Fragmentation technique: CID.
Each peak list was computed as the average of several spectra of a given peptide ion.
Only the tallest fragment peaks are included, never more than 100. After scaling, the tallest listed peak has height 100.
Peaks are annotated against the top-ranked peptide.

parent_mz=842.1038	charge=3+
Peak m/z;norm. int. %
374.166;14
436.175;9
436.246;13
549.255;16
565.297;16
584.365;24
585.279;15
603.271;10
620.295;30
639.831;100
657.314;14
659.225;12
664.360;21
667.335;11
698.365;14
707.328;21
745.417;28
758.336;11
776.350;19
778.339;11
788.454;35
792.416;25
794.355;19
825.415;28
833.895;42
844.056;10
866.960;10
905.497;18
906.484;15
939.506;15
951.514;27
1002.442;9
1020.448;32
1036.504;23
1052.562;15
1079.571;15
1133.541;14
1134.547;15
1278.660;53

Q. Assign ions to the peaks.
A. {"y11++": 639.83, "y11": 1278.66, "b10": 1020.45, "b6": 620.30, "y7": 792.42, "b7": 707.33, "y6": 664.36, "b8-H2O": 776.35, "b8": 794.36, "y8": 905.50, "b5": 549.26, "y5": 565.30, "y9": 1052.56, "b11 isotope": 1134.55, "b11": 1133.54, "int. PEF": 374.17, "y4": 436.25, "b6-NH3": 603.27, "int. SNYA": 436.18, "b10-H2O": 1002.44}

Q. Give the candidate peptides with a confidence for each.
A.
1) LSNYAASSPELLPEFLQVEAFAK, probability 0.99

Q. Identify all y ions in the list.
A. y4, y5, y6, y7, y8, y9 and y11.

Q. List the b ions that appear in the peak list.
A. b5, b6, b7, b8, b10 and b11.